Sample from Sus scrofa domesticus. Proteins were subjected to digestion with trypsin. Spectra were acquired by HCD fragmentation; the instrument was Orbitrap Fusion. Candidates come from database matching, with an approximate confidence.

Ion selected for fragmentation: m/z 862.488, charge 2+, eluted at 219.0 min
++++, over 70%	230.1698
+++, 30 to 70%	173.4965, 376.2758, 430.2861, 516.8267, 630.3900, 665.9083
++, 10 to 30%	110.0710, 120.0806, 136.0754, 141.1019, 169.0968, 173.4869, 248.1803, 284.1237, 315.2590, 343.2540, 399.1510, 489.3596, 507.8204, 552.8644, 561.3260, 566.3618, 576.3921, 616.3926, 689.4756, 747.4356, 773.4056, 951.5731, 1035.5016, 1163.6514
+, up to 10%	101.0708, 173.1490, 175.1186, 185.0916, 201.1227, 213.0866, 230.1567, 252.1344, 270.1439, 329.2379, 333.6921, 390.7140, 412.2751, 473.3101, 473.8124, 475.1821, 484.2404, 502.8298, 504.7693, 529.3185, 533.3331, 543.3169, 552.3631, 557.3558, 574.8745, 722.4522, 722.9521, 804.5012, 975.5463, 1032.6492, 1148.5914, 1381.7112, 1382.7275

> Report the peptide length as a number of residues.
It contains 11 residues.

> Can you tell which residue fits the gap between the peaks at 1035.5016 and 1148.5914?
The gap equals 113.0898 and corresponds to leucine or isoleucine (L/I), which has a residue mass of 113.0841.

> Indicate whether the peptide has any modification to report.
Yes, namely a TMT 6/10/11-plex tag on the N-terminus and a TMT 6/10/11-plex tag on K11.

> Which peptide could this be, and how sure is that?
[TMT6plex]-ISMPDFDLSLK[TMT6plex] [confident]

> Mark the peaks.
376.2758 -> y1, 489.3596 -> y2, 576.3921 -> y3, 689.4756 -> y4, 804.5012 -> y5, 951.5731 -> y6, 1163.6514 -> y8, 1381.7112 -> y10, 343.2540 -> b1, 430.2861 -> b2, 561.3260 -> b3, 773.4056 -> b5, 1035.5016 -> b7, 1148.5914 -> b8, 412.2751 -> b2-H2O, 543.3169 -> b3-H2O, 315.2590 -> a1, 533.3331 -> a3, 475.1821 -> PDFD internal, 120.0806 -> F immonium, 230.1698 -> tag ion

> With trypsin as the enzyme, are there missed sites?
None present.

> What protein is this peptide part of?
AHNAK nucleoprotein (AHNAK, A0ABB5UP96), residues 4441 to 4451 (not unique: other genes encoding it, 12).

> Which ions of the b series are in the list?
b1, b2, b3, b5, b7 and b8.